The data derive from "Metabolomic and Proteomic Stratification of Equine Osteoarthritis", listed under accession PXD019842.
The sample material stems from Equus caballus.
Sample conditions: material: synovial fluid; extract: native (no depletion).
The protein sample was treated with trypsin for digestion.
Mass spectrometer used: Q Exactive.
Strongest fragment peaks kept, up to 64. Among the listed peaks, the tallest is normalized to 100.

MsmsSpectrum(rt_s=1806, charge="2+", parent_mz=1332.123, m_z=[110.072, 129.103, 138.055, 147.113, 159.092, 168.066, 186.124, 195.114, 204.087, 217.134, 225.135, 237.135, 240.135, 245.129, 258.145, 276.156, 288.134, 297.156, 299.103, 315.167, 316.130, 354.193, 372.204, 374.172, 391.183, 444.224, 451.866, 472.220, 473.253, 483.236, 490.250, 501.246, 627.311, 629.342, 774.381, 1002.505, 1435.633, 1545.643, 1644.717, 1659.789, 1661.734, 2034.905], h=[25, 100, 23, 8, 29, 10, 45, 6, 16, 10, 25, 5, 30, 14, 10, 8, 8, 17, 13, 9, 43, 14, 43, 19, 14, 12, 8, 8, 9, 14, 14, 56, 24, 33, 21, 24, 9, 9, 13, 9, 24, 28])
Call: GKWEKPFEPESTTEQDFHVDEK
Est. probability: 0.99
Alternatives: none found
Modifications: none
Chemical formula: C119H171N29O41
Explained intensity: 79%
Bond coverage: 12 of 21
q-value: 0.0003
Precursor neutral mass: 2662.231 Da
Identified fragments: 129.103: y1-H2O, 501.246: b4, 186.124: b2, 316.130: internal WE, 372.204: b3, 629.342: b5, 159.092: imm W, 2034.905: y17, 110.072: imm H, 1002.505: b8, 627.311: y5, 1661.734: y14, 774.381: y6, 374.172: internal PFE, 391.183: y3, 354.193: b3-H2O, 490.250: y4, 245.129: internal PF, 483.236: b4-H2O, 1644.717: y14-NH3, 444.224: internal KWE, 217.134: internal PF-CO, 258.145: y2-H2O, 473.253: a4, 1435.633: y12, 276.156: y2, 147.113: y1, 288.134: internal WE-CO, 237.135: internal HV